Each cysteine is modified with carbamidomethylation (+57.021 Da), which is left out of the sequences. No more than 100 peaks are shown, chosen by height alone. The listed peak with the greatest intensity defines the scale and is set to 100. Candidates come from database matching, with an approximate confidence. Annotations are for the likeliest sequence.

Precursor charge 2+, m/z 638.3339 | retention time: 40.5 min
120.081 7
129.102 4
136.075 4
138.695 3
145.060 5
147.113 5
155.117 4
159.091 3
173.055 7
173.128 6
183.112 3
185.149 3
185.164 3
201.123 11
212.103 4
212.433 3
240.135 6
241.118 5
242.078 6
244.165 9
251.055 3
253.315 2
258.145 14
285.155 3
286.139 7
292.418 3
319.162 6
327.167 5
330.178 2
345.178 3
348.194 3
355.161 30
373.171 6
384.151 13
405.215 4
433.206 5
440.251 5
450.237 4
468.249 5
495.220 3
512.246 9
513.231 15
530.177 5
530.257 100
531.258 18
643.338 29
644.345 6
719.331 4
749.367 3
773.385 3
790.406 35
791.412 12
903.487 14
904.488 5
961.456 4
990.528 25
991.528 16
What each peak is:
120.081 imm F
129.102 y(1)-H2O
145.060 a(2)
147.113 y(1)
173.055 b(2)
173.128 internal-LS-CO
183.112 internal-LS-H2O
201.123 internal-LS
212.103 internal-PN
258.145 a(3)
286.139 b(3)
319.162 y(3)
330.178 internal-SIF-H2O
345.178 a(4)
348.194 internal-SIF
355.161 b(4)-H2O
373.171 b(4)
384.151 internal-PNGD
433.206 y(4)
468.249 b(5)-H2O
512.246 y(5)-H2O
513.231 y(5)-NH3
530.257 y(5)
531.258 y(5) isotope
643.338 y(6)
644.345 y(6) isotope
773.385 y(7)-NH3
790.406 y(7)
791.412 y(7) isotope
903.487 y(8)
904.488 y(8) isotope
990.528 y(9)
991.528 y(9) isotope
Top candidate: N[+0.9840]GLSIFLPNGDK, secure
Molecular formula: C57H90N14O19; Theoretical neutral mass: 1274.6507 Da; Precursor error: +2.0 ppm; Share of listed intensity explained: 82%; Neutral mass: 1274.653 Da

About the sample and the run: The peptides result from digestion with trypsin. Instrument: Q Exactive HF (fragmentation by HCD).